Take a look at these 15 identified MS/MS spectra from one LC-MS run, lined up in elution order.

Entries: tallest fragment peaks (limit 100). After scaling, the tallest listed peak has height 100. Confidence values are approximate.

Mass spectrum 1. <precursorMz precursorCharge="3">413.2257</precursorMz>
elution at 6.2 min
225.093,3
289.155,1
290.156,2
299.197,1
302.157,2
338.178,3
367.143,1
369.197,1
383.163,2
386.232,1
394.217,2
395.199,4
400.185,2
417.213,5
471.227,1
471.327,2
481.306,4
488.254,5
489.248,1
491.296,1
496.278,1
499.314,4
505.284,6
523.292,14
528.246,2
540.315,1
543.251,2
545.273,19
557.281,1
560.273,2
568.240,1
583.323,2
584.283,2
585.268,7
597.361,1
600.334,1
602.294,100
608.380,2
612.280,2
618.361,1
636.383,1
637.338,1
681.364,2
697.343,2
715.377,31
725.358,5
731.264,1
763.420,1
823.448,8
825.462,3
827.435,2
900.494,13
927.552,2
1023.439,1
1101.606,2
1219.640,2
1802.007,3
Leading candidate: HSIGKIGGAQNR, 99%
Modifications: none | Calculated mass: 1236.6687 Da
What each peak is: 225.093: b2+, 289.155: y2+, 338.178: b3+, 386.232: internal SIGK, 395.199: b4+, 400.185: y3-NH3+, 417.213: y3+, 471.227: y4-NH3+, 488.254: y4+, 505.284: b5-H2O+, 523.292: b5+, 528.246: y5-NH3+, 545.273: y5+, 585.268: y6-NH3+, 602.294: y6+, 608.380: a6+, 618.361: b6-H2O+, 636.383: b6+, 715.377: y7+, 900.494: y9+

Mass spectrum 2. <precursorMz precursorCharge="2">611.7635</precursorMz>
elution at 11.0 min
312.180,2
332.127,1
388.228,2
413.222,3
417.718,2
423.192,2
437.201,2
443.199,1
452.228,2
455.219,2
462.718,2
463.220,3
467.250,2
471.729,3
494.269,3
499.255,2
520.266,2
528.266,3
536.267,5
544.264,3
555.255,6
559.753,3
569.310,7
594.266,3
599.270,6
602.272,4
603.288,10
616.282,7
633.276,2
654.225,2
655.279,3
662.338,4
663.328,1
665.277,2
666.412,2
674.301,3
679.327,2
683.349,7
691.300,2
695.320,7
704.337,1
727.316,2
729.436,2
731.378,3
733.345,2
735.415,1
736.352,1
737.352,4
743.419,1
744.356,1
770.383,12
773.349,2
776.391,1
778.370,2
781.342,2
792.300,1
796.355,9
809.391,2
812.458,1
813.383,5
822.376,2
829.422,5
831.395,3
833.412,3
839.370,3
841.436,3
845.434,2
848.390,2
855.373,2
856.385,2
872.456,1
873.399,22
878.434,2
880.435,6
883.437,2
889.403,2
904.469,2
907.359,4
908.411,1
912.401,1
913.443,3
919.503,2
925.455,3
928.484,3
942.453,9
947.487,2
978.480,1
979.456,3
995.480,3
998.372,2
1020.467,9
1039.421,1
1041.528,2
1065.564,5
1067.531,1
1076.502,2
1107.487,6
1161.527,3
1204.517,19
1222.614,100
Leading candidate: DSFCSNGVTHR, 99%
Modifications: none | Calculated mass: 1221.5197 Da
What each peak is: 312.180: y2+, 332.127: b3-H2O+, 413.222: y3+, 437.201: y8++, 494.269: y4-H2O+, 569.310: y5+, 654.225: b6+, 683.349: y6+, 770.383: y7+, 792.300: b8-H2O+, 855.373: y8-H2O+, 856.385: y8-NH3+, 873.399: y8+, 1020.467: y9+, 1107.487: y10+

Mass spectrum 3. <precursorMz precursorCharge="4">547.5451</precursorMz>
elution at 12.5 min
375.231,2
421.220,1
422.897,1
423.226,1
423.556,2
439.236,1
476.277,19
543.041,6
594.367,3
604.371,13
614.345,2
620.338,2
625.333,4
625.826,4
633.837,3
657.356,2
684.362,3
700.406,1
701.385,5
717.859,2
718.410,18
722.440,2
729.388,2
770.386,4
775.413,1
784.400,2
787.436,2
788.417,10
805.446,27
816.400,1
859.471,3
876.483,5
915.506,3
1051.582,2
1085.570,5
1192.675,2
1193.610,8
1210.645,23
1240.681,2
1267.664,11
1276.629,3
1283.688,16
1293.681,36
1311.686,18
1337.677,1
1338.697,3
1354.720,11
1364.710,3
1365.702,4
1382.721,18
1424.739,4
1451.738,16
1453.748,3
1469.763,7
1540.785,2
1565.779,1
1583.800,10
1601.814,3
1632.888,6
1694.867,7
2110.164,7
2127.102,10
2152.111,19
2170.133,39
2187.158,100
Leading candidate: TYRRRLSYNTASNKTRLS, 90%
Modifications: none | Calculated mass: 2186.1668 Da
What each peak is: 375.231: y3+, 421.220: b3+, 476.277: y4+, 543.041: precursor-H2O++++, 604.371: y5+, 700.406: y6-H2O+, 701.385: y6-NH3+, 718.410: y6+, 787.436: y7-H2O+, 788.417: y7-NH3+, 805.446: y7+, 859.471: y8-NH3+, 876.483: y8+, 915.506: b7-H2O+, 1193.610: b9-NH3+, 1210.645: b9+, 1283.688: a10+, 1293.681: b10-H2O+, 1311.686: b10+, 1354.720: a11+, 1364.710: b11-H2O+, 1365.702: b11-NH3+, 1382.721: b11+, 1451.738: b12-H2O+, 1469.763: b12+, 1565.779: b13-H2O+, 1583.800: b13+, 1694.867: b14-NH3+, 2187.158: precursor+

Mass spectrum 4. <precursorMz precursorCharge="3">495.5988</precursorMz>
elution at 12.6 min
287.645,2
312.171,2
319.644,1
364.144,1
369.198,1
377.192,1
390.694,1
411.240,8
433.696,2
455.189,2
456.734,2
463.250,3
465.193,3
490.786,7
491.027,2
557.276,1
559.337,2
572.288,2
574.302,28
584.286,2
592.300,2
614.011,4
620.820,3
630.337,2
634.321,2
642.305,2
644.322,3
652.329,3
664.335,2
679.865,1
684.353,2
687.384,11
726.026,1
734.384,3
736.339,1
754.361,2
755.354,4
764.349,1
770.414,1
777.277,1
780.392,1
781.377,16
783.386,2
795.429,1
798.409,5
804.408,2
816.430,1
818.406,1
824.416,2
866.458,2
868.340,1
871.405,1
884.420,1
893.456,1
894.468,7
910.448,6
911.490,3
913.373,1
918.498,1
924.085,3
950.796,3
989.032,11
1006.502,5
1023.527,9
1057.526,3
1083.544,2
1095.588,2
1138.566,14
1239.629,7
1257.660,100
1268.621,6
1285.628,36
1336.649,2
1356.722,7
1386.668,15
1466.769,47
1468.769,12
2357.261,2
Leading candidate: QVPRTSEIYVHR, 99%
Modifications: none | Calculated mass: 1483.7896 Da
What each peak is: 312.171: y2+, 390.694: b7-H2O++, 411.240: y3+, 557.276: y4-NH3+, 572.288: y9-NH3++, 574.302: y4+, 620.820: y10-NH3++, 652.329: b6-NH3+, 684.353: internal PRTSEI, 687.384: y5+, 770.414: a7+, 780.392: b7-H2O+, 781.377: b7-NH3+, 798.409: b7+, 816.430: y6+, 893.456: b8-H2O+, 894.468: b8-NH3+, 911.490: b8+, 1057.526: b9-NH3+, 1239.629: y10-H2O+, 1257.660: y10+, 1356.722: y11+

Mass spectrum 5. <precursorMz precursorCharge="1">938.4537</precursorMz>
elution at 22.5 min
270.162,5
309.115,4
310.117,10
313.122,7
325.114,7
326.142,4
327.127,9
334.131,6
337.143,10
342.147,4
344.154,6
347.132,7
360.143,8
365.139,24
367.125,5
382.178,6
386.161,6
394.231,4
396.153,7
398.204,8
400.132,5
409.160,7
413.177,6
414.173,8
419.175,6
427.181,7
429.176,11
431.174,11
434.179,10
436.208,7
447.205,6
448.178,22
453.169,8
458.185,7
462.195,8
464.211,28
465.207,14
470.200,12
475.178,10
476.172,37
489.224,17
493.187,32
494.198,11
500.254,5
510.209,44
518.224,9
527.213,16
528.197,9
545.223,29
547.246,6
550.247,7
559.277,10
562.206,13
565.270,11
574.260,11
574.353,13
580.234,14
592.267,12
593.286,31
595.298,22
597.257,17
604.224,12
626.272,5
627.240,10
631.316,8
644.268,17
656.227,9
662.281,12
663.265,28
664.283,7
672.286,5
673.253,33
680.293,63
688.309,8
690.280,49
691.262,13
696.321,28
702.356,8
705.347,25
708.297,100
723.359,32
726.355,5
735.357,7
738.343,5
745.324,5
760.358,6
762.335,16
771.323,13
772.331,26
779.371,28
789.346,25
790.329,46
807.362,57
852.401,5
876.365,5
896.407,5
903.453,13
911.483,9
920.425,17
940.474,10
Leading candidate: SQQSGGYVL, 99%
Modifications: none | Calculated mass: 937.4505 Da
What each peak is: 344.154: b3+, 365.139: internal SGGY, 394.231: y3+, 413.177: b4-H2O+, 414.173: b4-NH3+, 431.174: b4+, 470.200: b5-H2O+, 527.213: b6-H2O+, 528.197: b6-NH3+, 545.223: b6+, 595.298: y6+, 680.293: a7+, 690.280: b7-H2O+, 691.262: b7-NH3+, 705.347: y7-H2O+, 708.297: b7+, 723.359: y7+, 779.371: a8+, 789.346: b8-H2O+, 790.329: b8-NH3+, 807.362: b8+, 920.425: precursor-H2O+

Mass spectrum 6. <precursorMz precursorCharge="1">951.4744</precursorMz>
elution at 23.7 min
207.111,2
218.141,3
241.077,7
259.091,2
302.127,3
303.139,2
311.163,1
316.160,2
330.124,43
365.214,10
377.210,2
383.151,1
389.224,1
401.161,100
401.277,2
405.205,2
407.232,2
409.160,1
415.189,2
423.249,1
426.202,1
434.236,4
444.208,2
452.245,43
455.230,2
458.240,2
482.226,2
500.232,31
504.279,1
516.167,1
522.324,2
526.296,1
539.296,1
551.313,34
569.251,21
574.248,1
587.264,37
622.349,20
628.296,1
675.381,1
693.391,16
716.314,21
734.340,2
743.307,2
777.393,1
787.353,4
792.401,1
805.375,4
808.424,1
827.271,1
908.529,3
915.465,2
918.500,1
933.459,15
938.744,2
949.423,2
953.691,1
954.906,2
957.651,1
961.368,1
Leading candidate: (ac)-TDAAVSFAK, 99%
Modifications: acetylation on the N-terminus | Calculated mass: 950.4709 Da
What each peak is: 218.141: y2+, 259.091: b2+, 302.127: a3+, 330.124: b3+, 365.214: y3+, 383.151: b4-H2O+, 401.161: b4+, 405.205: internal AVSF, 434.236: y4-H2O+, 452.245: y4+, 482.226: b5-H2O+, 500.232: b5+, 551.313: y5+, 569.251: b6-H2O+, 587.264: b6+, 622.349: y6+, 675.381: y7-H2O+, 693.391: y7+, 716.314: b7-H2O+, 734.340: b7+, 787.353: b8-H2O+, 805.375: b8+, 808.424: y8+, 933.459: precursor-H2O+

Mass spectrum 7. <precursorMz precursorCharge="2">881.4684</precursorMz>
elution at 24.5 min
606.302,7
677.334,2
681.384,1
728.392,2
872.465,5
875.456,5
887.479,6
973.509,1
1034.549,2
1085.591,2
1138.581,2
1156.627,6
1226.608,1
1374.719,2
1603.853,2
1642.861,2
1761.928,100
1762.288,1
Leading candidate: ASTKGPSVFPLAPSSKST, 90%
Modifications: none | Calculated mass: 1760.9309 Da
What each peak is: 606.302: y6+, 677.334: y7+, 728.392: b8+, 872.465: precursor-H2O++, 875.456: b9+, 887.479: y9+, 1034.549: y10+, 1085.591: b11+, 1156.627: b12+, 1374.719: y14+, 1603.853: y16+, 1642.861: b17+, 1761.928: precursor+

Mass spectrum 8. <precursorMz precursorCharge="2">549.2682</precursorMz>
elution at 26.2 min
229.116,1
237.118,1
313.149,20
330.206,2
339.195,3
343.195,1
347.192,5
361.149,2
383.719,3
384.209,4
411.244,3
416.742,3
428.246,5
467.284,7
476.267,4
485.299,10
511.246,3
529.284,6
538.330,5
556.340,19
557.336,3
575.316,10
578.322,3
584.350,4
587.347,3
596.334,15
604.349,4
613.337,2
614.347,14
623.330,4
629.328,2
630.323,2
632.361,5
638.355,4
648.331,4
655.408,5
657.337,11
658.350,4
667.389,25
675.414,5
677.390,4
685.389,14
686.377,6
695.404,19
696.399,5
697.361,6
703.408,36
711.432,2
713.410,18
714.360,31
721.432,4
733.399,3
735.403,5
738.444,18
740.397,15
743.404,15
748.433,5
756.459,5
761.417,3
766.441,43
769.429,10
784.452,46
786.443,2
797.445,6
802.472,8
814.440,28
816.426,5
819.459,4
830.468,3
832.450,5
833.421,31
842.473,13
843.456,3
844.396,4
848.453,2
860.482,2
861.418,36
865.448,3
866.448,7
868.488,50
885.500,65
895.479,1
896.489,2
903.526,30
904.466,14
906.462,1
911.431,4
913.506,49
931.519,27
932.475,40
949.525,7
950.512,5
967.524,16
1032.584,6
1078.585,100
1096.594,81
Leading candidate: SVREGQGFAF, 90%
Modifications: none | Calculated mass: 1096.5302 Da
What each peak is: 237.118: y2+, 384.209: y3+, 511.246: b5-H2O+, 529.284: b5+, 657.337: b6+, 658.350: b6+ isotope, 714.360: b7+, 844.396: b8-NH3+, 861.418: b8+, 904.466: a9+, 911.431: y8+, 932.475: b9+

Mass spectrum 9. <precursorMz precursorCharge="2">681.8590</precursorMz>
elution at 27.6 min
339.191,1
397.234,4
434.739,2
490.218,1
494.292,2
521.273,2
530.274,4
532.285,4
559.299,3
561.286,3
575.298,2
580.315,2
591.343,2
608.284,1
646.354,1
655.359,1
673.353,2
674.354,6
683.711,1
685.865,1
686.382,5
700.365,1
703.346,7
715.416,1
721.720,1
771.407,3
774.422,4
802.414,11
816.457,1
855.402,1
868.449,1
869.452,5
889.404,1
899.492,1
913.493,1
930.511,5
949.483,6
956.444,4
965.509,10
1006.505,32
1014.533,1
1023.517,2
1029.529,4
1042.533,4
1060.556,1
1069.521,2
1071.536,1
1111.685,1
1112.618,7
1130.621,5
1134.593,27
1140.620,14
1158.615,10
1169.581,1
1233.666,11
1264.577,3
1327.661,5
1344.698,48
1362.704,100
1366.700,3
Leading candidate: EVKGFVRENVW, 99%
Modifications: none | Calculated mass: 1361.7092 Da
What each peak is: 521.273: b9-H2O++, 530.274: b9++, 532.285: internal FVRE, 559.299: y9-NH3++, 673.353: precursor-NH3++, 703.346: y5+, 802.414: y6+, 816.457: b7+, 949.483: y7+, 1006.505: y8+, 1042.533: b9-NH3+, 1130.621: a10+, 1134.593: y9+, 1140.620: b10-H2O+, 1158.615: b10+, 1233.666: y10+, 1362.704: precursor+
Probable second peptide in the scan: SYPARVPPPPPIA/2 at m/z 681.38, with 494.292: y5+, 591.343: y6+, 674.354: b6+, 771.407: b7+, 868.449: b8+, 965.509: b9+

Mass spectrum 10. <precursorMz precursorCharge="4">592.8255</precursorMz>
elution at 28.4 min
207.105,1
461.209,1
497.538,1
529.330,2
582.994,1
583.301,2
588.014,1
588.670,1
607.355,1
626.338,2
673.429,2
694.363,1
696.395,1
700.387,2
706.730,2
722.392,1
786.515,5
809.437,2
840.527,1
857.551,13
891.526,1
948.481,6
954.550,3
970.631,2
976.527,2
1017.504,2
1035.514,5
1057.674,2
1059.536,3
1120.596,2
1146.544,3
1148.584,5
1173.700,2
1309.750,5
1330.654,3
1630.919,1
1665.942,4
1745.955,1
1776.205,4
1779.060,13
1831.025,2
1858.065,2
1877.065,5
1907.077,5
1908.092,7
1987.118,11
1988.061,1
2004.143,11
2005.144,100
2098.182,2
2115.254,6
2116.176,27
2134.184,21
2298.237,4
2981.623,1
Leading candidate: AYEPEISRLHDSLAIERKIK, 99%
Modifications: none | Calculated mass: 2367.2910 Da
What each peak is: 461.209: b4+, 529.330: y9++, 673.429: y5+, 696.395: internal PEISRL, 786.515: y6+, 840.527: y7-NH3+, 857.551: y7+, 954.550: y16++, 970.631: y8+, 1057.674: y9+, 1059.536: b9+, 1309.750: y11+, 1665.942: y14+, 1779.060: y15+, 1908.092: y16+, 1987.118: y17-H2O+, 2005.144: y17+, 2116.176: y18-H2O+, 2134.184: y18+

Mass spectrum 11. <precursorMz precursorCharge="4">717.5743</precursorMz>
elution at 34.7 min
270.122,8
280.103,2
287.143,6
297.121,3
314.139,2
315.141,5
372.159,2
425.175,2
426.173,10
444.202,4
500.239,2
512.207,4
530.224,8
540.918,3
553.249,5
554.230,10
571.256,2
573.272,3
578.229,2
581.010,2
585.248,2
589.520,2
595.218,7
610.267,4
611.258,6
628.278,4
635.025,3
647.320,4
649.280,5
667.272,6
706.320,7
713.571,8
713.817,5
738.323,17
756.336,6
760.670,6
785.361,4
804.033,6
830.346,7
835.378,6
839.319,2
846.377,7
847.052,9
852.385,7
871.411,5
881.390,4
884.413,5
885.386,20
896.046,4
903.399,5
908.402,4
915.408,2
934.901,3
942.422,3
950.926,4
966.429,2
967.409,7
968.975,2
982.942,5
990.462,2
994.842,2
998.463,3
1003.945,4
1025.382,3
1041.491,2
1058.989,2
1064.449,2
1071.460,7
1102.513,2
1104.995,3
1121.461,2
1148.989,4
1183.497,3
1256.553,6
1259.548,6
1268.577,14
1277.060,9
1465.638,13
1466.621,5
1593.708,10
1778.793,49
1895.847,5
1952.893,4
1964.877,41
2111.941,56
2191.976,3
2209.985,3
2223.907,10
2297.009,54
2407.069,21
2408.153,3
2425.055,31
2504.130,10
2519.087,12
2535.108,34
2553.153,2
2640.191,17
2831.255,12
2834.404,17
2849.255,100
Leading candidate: QWQQGQFWGQKPWSQHYHQGYY, 99%
Modifications: none | Calculated mass: 2866.2789 Da
What each peak is: 287.143: a2+, 297.121: b2-H2O+, 314.139: internal QQG, 315.141: b2+, 372.159: internal WGQ, 425.175: b3-H2O+, 426.173: b3-NH3+, 512.207: y4-H2O+, 530.224: y4+, 553.249: b4-H2O+, 554.230: b4-NH3+, 571.256: b4+, 610.267: b5-H2O+, 611.258: b5-NH3+, 628.278: b5+, 667.272: y5+, 738.323: b6-H2O+, 756.336: b6+, 830.346: y6+, 852.385: y13-H2O++, 881.390: y14-NH3++, 885.386: b7-H2O+, 896.046: b21+++, 903.399: b7+, 942.422: b15-NH3++, 950.926: b15++, 967.409: y7+, 982.942: y15++, 1071.460: b8-H2O+, 1148.989: y18++, 1256.553: b10-H2O+, 1268.577: y20-NH3++, 1277.060: y20++, 1465.638: y11+, 1466.621: y11+ isotope, 1593.708: y12+, 1778.793: y14+, 1964.877: y15+, 2111.941: y16+, 2297.009: y18+, 2407.069: y19-H2O+, 2425.055: y19+, 2535.108: y20-H2O+, 2553.153: y20+

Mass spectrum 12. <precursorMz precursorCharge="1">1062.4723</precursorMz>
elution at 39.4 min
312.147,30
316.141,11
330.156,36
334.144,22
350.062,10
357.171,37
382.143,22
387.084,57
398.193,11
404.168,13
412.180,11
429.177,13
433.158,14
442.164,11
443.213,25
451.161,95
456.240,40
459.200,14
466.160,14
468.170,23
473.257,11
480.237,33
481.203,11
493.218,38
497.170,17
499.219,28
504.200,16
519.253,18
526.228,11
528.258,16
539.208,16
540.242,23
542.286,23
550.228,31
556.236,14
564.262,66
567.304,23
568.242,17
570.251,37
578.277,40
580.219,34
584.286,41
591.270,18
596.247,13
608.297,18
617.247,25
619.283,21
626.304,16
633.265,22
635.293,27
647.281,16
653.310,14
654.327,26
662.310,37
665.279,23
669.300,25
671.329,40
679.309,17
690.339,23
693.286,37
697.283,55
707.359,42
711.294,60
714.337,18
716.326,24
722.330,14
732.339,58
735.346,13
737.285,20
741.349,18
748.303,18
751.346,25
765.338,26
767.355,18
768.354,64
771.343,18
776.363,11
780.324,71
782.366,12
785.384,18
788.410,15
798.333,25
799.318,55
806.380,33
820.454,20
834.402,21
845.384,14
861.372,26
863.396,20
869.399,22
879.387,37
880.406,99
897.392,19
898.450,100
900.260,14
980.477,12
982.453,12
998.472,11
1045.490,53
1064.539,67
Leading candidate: DTIYAM(ox)SVF, 99%
Modifications: oxidation on M6 | Calculated mass: 1061.4739 Da
What each peak is: 330.156: b3+, 481.203: y4-H2O+, 493.218: b4+, 499.219: y4+, 564.262: b5+, 570.251: y5+, 693.286: b6-H2O+, 711.294: b6+, 780.324: b7-H2O+, 798.333: b7+, 869.399: a8+, 879.387: b8-H2O+, 897.392: b8+, 998.472: precursor-CH4SO+

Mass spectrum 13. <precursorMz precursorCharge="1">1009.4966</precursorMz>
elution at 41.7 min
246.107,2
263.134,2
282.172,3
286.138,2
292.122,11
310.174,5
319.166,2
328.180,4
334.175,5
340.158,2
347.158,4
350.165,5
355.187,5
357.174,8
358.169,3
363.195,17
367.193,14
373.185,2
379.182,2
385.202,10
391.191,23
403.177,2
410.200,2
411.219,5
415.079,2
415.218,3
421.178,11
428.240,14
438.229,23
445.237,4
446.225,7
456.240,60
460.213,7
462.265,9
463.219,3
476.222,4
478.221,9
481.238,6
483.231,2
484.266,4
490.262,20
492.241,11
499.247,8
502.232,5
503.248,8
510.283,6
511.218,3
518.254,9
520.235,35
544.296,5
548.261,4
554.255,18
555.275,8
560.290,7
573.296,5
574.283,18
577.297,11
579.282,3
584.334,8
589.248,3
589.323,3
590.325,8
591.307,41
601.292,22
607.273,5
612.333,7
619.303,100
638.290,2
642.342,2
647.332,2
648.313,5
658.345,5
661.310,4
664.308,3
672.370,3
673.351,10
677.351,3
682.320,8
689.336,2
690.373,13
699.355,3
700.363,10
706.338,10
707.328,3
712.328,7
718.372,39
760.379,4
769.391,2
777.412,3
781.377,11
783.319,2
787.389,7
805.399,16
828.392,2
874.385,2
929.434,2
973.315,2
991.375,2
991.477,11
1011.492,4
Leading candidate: EVVGAYVSW, 99%
Modifications: none | Calculated mass: 1008.4916 Da
What each peak is: 263.134: internal YV, 292.122: y2+, 328.180: b3+, 334.175: internal AYV, 350.165: internal YVS, 367.193: b4-H2O+, 373.185: y3-H2O+, 385.202: b4+, 391.191: y3+, 428.240: a5+, 438.229: b5-H2O+, 456.240: b5+, 554.255: y4+, 591.307: a6+, 601.292: b6-H2O+, 607.273: y5-H2O+, 619.303: b6+, 664.308: y6-H2O+, 682.320: y6+, 690.373: a7+, 700.363: b7-H2O+, 718.372: b7+, 777.412: a8+, 781.377: y7+, 787.389: b8-H2O+, 805.399: b8+, 991.477: precursor-H2O+

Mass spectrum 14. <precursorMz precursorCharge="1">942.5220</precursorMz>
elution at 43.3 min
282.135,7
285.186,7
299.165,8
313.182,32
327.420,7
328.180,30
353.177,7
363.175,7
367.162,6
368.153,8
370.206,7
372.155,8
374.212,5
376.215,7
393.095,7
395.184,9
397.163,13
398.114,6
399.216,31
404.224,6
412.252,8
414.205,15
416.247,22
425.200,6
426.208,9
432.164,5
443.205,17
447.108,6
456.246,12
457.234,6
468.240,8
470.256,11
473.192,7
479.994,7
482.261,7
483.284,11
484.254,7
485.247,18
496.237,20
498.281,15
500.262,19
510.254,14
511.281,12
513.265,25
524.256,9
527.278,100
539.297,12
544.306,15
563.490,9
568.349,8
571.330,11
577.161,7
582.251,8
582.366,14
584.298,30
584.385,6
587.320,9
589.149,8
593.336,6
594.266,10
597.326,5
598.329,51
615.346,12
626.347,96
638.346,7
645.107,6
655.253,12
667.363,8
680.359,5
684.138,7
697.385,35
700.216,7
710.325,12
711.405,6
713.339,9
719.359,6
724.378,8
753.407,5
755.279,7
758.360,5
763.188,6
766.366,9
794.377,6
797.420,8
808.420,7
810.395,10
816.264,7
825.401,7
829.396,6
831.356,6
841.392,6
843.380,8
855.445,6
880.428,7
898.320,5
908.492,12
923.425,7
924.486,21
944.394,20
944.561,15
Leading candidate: DVIAQVANL, 99%
Modifications: none | Calculated mass: 941.5182 Da
What each peak is: 299.165: y3-H2O+, 313.182: internal IAQ, 328.180: b3+, 370.206: internal AQVA, 399.216: b4+, 412.252: internal VIAQ, 416.247: y4+, 510.254: b5-NH3+, 527.278: b5+, 544.306: y5+, 615.346: y6+, 626.347: b6+, 680.359: b7-NH3+, 697.385: b7+, 711.405: y7-NH3+

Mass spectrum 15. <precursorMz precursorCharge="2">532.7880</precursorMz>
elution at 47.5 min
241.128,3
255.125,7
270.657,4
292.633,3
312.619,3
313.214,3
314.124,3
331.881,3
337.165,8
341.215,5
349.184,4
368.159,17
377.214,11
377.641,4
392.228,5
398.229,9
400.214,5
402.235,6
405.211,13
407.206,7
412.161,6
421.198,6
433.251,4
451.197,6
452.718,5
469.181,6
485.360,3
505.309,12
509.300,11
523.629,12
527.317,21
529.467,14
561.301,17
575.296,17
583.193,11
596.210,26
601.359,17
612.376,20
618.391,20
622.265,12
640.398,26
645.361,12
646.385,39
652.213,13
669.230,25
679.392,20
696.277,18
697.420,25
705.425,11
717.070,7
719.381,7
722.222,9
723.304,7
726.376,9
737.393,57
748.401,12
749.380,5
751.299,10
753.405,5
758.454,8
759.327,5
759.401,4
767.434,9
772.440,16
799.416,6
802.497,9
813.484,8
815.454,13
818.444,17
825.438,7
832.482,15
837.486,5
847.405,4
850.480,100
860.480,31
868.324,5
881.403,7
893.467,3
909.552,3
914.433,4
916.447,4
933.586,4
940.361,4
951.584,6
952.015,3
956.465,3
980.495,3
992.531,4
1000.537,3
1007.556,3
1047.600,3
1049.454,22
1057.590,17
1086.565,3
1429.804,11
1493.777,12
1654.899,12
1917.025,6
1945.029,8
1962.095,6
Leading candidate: DVIKALGYW, 99%
Modifications: none | Calculated mass: 1063.5702 Da
What each peak is: 368.159: y2+, 405.211: internal ALGY, 509.300: b5-H2O+, 527.317: b5+, 640.398: b6+, 697.420: b7+, 737.393: y6+, 832.482: a8+, 850.480: y7+, 860.480: b8+

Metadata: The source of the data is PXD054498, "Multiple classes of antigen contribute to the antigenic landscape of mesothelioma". The sample is from Homo sapiens. Sample conditions: material: pleural effusion cells; clinical group: epithelioid malignant pleural mesothelioma; extract: HLA class I peptides (W6/32 immunoprecipitation). The peptides were not produced by a protease digestion step. The peptides were measured on Bruker Daltonics timsTOF series.